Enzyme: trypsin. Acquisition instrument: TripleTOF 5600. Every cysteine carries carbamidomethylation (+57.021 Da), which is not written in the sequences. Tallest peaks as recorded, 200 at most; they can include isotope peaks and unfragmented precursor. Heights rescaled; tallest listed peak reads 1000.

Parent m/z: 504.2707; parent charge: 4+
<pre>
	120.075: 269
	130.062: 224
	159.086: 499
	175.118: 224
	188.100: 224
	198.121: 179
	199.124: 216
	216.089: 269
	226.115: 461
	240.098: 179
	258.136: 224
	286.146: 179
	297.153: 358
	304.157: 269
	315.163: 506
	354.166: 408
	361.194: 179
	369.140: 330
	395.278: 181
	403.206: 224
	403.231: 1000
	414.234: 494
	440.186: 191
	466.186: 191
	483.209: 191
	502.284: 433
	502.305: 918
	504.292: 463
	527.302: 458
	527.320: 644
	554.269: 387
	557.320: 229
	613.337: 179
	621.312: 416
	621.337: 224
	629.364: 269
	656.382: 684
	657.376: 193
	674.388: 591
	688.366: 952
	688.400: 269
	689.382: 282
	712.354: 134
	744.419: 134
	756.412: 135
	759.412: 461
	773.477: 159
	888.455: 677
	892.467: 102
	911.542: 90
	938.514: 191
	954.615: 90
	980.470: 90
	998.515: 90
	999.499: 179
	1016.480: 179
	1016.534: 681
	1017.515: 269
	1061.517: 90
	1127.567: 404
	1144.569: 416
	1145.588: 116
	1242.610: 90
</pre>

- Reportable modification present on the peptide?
  Negative.

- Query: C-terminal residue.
  R (arginine).

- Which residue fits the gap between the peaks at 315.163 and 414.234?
  Gap: 99.071 | Match: valine (V) | Residue mass: 99.068

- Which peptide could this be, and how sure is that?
  NTVVLFVPQQEAWVVER (near certain)

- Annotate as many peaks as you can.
  175.118 = y1 | 304.157 = y2 | 403.231 = y3 | 502.305 = y4 | 688.366 = y5 | 759.412 = y6 | 888.455 = y7 | 1016.534 = y8 | 1144.569 = y9 | 621.312 = y10^2 | 315.163 = b3 | 414.234 = b4 | 527.320 = b5 | 674.388 = b6 | 286.146 = y2-H2O | 998.515 = y8-H2O | 999.499 = y8-NH3 | 1127.567 = y9-NH3 | 297.153 = b3-H2O | 656.382 = b6-H2O | 756.412 = b7-NH3 | 188.100 = a2

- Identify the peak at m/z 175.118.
  At m/z 175.118 the ion is y1, which denotes the last residue (R), charge 1+.

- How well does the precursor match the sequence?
  The deviation from the calculated m/z of 504.2744 is -7.3 ppm.

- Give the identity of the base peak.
  You are looking at y3 at m/z 403.231, which corresponds to the last 3 residues (VER), charge 1+.